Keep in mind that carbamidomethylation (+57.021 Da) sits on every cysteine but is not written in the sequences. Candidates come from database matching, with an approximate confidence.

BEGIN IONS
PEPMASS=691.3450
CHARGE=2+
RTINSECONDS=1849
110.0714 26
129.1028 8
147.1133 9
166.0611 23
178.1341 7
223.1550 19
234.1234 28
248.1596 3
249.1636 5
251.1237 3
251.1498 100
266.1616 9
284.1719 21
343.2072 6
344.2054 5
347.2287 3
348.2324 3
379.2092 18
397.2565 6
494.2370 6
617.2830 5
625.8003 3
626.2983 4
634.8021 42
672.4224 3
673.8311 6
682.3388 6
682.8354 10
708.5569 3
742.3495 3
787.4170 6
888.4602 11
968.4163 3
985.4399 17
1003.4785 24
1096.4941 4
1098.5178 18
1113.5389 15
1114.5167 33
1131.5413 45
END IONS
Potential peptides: {"LHQDTFNQ(+0.98)LHK": "likely", "LHQDTFN(+0.98)QLHK": "unlikely"}
Localization is not certain.
Neutral mass: 1380.675 Da
Assigned peaks for the leading candidate: 147.11 [y1], 284.17 [y2], 397.26 [y3], 787.42 [y6], 888.46 [y7], 1003.48 [y8], 1131.54 [y9], 634.80 [y10++], 251.15 [b2], 379.21 [b3], 494.24 [b4], 742.35 [b6], 985.44 [b8], 1098.52 [b9], 129.10 [y1-H2O], 266.16 [y2-H2O], 1113.54 [y9-H2O], 1114.52 [y9-NH3], 625.80 [y10-H2O++], 626.30 [y10-NH3++], 968.42 [b8-NH3], 223.16 [a2], 682.34 [p-H2O++], 682.84 [p-NH3++], 110.07 [immonium H]

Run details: Organism: Homo sapiens. enzyme=trypsin. Tandem mass spectra were obtained by HCD.